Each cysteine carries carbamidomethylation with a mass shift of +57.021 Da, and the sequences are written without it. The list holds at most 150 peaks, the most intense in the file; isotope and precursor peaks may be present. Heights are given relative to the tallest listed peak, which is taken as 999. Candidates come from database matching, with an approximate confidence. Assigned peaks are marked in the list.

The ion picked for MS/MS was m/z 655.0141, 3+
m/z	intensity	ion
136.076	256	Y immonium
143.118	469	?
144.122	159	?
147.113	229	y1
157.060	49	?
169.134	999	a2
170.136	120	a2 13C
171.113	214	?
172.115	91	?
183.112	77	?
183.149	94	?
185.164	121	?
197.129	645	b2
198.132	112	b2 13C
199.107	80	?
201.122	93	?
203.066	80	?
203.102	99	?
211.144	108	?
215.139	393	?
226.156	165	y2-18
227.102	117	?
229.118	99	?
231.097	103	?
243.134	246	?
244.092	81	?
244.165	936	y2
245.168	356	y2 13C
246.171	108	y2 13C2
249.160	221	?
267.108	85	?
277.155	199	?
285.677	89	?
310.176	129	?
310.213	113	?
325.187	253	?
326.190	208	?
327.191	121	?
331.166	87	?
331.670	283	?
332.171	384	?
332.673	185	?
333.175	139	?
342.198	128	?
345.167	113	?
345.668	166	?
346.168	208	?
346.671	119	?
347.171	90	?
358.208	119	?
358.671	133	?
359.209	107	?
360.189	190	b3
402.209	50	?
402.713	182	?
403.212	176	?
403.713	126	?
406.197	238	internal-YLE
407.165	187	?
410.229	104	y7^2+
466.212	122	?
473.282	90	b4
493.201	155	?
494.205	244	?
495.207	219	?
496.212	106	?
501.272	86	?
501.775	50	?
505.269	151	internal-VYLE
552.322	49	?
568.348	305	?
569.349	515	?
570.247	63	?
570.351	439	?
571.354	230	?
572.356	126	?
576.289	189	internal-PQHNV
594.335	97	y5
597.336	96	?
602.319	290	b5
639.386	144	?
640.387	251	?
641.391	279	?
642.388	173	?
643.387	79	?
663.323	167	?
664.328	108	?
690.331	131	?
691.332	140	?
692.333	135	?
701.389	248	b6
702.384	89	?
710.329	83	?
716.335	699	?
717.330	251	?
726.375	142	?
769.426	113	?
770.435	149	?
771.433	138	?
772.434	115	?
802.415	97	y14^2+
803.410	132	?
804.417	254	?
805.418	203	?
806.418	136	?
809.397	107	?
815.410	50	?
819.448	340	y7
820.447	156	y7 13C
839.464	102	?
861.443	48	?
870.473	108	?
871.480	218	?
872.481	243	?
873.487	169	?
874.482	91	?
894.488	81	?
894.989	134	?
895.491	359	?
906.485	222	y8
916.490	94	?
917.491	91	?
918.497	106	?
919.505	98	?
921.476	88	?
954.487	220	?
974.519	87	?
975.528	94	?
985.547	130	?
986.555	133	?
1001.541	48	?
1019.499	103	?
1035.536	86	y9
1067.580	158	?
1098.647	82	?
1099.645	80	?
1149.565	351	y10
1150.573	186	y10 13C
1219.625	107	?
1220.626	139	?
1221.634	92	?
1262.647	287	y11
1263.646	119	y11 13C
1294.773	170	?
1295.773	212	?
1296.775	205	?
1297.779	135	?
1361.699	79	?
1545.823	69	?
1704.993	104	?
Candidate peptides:
* PVYLEVINESPQHNVPK - confident, 99%
Chemical formula: C89H139N23O27; Calculated mass: 1962.0211 Da; Precursor mass error: -0.3 ppm; Matched intensity: 28%; Bond coverage: 12 of 16; Precursor neutral mass: 1962.020 Da

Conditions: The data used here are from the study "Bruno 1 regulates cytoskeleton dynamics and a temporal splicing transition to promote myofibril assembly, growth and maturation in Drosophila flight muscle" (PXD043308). The sample derives from Drosophila melanogaster. The sample was digested using trypsin. Setup: Q Exactive HF, HCD.